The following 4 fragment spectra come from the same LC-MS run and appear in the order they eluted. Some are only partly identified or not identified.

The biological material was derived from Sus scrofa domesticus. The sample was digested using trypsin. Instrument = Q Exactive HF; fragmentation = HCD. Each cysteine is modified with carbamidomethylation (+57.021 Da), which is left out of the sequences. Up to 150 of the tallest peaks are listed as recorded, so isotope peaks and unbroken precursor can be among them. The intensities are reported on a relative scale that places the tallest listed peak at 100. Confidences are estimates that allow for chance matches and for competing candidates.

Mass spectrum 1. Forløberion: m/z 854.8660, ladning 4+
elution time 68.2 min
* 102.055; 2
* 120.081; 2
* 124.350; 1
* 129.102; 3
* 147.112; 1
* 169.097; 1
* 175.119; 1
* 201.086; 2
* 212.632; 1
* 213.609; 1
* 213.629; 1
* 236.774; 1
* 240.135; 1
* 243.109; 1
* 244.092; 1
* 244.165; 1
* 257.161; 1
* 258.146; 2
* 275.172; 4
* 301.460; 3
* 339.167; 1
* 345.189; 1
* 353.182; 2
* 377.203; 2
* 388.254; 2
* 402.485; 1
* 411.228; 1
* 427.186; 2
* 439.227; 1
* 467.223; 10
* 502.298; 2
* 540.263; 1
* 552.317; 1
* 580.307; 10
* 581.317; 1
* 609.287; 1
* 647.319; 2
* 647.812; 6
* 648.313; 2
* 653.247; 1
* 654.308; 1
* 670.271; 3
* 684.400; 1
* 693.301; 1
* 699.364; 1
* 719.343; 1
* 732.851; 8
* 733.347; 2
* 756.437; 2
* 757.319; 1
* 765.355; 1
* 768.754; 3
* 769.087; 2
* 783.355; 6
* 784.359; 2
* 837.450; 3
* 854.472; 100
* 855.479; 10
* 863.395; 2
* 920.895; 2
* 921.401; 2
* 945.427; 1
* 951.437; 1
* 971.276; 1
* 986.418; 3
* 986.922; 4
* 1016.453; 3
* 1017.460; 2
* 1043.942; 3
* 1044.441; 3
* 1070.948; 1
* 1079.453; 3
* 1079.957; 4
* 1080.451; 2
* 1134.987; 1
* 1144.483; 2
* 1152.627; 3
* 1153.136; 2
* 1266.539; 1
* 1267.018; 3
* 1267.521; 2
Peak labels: 147.112 is y1 +K; 377.203 is y3 +TE; 693.301 is y6 +NSD; 1016.453 is y9 +PPE; 719.343 is y12 2+ +HQR; 863.395 is y14 2+ +CQ; 920.895 is y15 2+ +D; 986.418 is y16 2+ +M; 1043.942 is y17 2+ +D; 1079.453 is y18 2+ +A; 1266.539 is y22 2+; 411.228 is b4; 540.263 is b5 +E; 654.308 is b6 +N; 783.355 is b7 +E; 129.102 is y1-H2O; 258.146 is y2-H2O; 1070.948 is y18-NH3 2+; 1134.987 is y19-H2O 2+; 765.355 is b7-H2O; 951.437 is b9-H2O; 427.186 is int(PAEE); 670.271 is int(PAEENE); 102.055 is imm. E; 784.359 is b7 iso1; 921.401 is y15 2+ iso1; 986.922 is y16 2+ iso1; 1017.460 is y9 iso1; 1044.441 is y17 2+ iso1; 1079.957 is y18 2+ iso1; 1080.451 is y18 2+ iso2
ID: IPAEENEVSSAEADMDCQHQRPPENSDTEK isolated at M+3
Estimated confidence: 0.95
Molecular formula: C136H213N41O58S2
Calculated mass: 3412.4420 Da

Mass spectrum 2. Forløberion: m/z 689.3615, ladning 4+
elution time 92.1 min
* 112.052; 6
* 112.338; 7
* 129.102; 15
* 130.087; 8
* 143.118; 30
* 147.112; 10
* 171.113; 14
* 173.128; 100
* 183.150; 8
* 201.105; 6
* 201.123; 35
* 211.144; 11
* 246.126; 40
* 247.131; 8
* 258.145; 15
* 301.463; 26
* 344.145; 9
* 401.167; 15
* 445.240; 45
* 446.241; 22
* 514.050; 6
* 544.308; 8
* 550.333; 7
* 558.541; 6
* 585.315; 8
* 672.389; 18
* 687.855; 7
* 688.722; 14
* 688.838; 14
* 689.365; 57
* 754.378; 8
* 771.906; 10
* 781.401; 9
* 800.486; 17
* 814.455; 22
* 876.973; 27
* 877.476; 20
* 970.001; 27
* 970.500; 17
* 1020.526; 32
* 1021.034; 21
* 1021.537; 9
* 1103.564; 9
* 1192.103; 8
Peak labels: 147.112 is y1 +K; 173.128 is y3 2+ +VV; 672.389 is y6 +PET; 800.486 is y7 +K; 771.906 is y13 2+; 876.973 is y15 2+ +PL; 970.001 is y17 2+ +GE; 1020.526 is y18 2+ +T; 1192.103 is y21 2+ +DDI; 201.123 is b2 +TV; 258.145 is b3 +G; 129.102 is y1-H2O; 130.087 is y1-NH3; 143.118 is int(GI-CO); 171.113 is int(GI); 183.150 is int(PL-CO); 211.144 is int(PL); 344.145 is int(IDD); 401.167 is int(GIDD); 877.476 is y15 2+ iso1; 970.500 is y17 2+ iso1; 1021.034 is y18 2+ iso1; 1021.537 is y18 2+ iso2
ID: TVGIDDITGEPLVQREDDKPETVVK isolated at M+1
Estimated confidence: 0.90
Molecular formula: C118H197N31O44
Calculated mass: 2752.4131 Da
Taxon: Sus scrofa

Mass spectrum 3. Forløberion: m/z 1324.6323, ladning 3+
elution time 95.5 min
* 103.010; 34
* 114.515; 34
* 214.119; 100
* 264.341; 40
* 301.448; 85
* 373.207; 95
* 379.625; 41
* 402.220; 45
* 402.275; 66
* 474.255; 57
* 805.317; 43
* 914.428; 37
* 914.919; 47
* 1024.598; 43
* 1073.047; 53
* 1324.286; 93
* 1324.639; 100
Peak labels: 373.207 is y3 +PEK; 474.255 is y4 +T; 1024.598 is y10; 805.317 is b7; 914.428 is b17 2+
ID: SSEKEEDAPAQRGEDVVPTGTESQAESMPVIAAVTPEK isolated at M+2
Estimated confidence: 0.55

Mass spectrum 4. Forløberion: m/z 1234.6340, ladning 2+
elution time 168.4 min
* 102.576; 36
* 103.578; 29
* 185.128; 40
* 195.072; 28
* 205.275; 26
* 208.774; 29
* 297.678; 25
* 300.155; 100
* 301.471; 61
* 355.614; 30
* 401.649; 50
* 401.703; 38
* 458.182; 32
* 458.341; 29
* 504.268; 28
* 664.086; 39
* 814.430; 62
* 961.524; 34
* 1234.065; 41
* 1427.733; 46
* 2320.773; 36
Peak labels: 504.268 is y5; 814.430 is y8 +PNV; 961.524 is y9 +F; 1427.733 is y13; 185.128 is b2 +AL; 300.155 is b3 +D
ID: ALDLPSSGEGLAFFTFPNVANATK isolated at M+1
Estimated confidence: 0.90
Molecular formula: C113H171N27O35
Calculated mass: 2466.2431 Da